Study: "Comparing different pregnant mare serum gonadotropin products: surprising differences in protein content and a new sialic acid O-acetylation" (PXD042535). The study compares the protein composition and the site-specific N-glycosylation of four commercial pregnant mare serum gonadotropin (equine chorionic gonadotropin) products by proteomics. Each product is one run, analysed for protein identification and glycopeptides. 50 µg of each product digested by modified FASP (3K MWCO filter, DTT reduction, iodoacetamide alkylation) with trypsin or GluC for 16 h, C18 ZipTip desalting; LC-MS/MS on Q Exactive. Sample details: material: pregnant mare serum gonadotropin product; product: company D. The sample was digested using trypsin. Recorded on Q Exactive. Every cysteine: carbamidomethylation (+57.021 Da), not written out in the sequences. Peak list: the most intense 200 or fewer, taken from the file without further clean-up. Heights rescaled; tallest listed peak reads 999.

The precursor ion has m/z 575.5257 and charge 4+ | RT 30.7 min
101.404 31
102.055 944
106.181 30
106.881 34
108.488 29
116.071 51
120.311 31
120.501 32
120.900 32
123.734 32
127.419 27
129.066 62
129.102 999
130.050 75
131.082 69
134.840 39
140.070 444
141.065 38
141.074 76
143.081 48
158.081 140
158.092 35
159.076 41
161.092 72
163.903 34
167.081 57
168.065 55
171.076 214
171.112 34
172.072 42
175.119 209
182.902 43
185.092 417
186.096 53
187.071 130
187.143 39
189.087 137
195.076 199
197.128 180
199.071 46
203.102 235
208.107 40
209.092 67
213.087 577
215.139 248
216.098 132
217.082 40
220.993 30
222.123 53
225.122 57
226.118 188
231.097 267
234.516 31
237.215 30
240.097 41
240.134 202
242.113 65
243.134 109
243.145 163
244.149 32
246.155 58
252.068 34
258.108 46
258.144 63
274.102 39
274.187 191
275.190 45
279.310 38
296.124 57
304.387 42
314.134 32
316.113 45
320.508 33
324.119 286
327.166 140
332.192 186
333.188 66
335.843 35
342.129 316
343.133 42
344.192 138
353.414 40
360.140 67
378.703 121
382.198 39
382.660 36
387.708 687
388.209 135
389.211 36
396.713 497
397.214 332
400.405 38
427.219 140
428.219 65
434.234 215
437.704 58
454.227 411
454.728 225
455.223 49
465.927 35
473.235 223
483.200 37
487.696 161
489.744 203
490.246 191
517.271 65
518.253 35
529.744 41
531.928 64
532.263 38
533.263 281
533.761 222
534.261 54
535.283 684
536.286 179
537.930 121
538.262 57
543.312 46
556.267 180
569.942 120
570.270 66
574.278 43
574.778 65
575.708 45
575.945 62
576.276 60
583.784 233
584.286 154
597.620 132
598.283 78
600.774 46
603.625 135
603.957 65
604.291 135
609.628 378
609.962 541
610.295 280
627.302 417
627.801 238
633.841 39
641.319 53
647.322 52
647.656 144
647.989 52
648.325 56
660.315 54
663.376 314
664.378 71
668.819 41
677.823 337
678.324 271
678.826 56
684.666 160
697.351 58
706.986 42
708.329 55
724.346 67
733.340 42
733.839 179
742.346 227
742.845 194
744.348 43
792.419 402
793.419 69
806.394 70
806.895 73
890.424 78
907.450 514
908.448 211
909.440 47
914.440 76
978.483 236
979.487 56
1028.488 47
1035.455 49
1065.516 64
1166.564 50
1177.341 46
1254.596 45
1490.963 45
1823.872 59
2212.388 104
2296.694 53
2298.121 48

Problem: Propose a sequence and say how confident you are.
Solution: ETEITNKETSTSAN[Deamidated]EKTTSAR (confident)

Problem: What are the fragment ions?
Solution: 102.06 -> a1, 387.71 -> y7-H2O(2+), 535.28 -> y5, 213.09 -> b2-H2O, 609.96 -> y17(3+) iso1, 907.45 -> y8, 396.71 -> y7(2+), 627.30 -> y12(2+), 454.23 -> y8(2+), 792.42 -> y7, 609.63 -> y17(3+), 677.82 -> y13(2+), 397.21 -> y7(2+) iso1, 342.13 -> b3-H2O, 663.38 -> y6, 533.26 -> y10(2+), 610.30 -> y17(3+) iso2, 678.32 -> y13(2+) iso1, 231.10 -> b2, 215.14 -> int. IT, 627.80 -> y12(2+) iso1, 978.48 -> y9, 203.10 -> a2, 583.78 -> y11(2+), 742.35 -> y14(2+), 454.73 -> y8(2+) iso1, 473.24 -> int. TNKE, 533.76 -> y10(2+) iso1, 434.23 -> y4, 171.08 -> int. TS-H2O, 908.45 -> y8 iso1, 175.12 -> y1, 489.74 -> y9(2+), 240.13 -> int. KE-H2O, 742.85 -> y14(2+) iso1, 490.25 -> y9(2+) iso1, 332.19 -> y6(2+), 197.13 -> int. IT-H2O, 733.84 -> y14-NH3(2+), 536.29 -> y5 iso1, 243.15 -> int. NK, 584.29 -> y11(2+) iso1, 344.19 -> int. TNK, 189.09 -> int. TS, 388.21 -> y7-H2O(2+) iso1, 216.10 -> int. TN, 187.07 -> int. AN[Deamidated], 537.93 -> y15(3+), 243.13 -> int. EI, 890.42 -> y8-NH3, 806.90 -> y15(2+) iso1, 161.09 -> int. TS-CO, 664.38 -> y6 iso1, 806.39 -> y15(2+), 793.42 -> y7 iso1, 131.08 -> int. SA-CO, 360.14 -> b3, 333.19 -> y3, 517.27 -> y5-H2O, 1065.52 -> y10, 258.14 -> int. KE, 246.16 -> y2, 225.12 -> int. EI-H2O, 538.26 -> y15(3+) iso1, 678.83 -> y13(2+) iso2, 979.49 -> y9 iso1, 534.26 -> y10(2+) iso2, 647.32 -> y18(3+), 1166.56 -> y11, 1028.49 -> b9-H2O, 316.11 -> int. AN[Deamidated]E, 343.13 -> b3-H2O iso1, 733.34 -> y14-H2O(2+), 159.08 -> int. SA, 668.82 -> y13-H2O(2+), 274.10 -> int. SAN[Deamidated], 187.14 -> int. IT-CO, 141.07 -> int. SA-H2O, 518.25 -> y5-NH3, 158.09 -> y1-NH3, 244.15 -> int. NK iso1

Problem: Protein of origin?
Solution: Uncharacterized protein (A0A9L0SX36), residues 155 to 175; the same sequence is also encoded elsewhere (other genes: 3).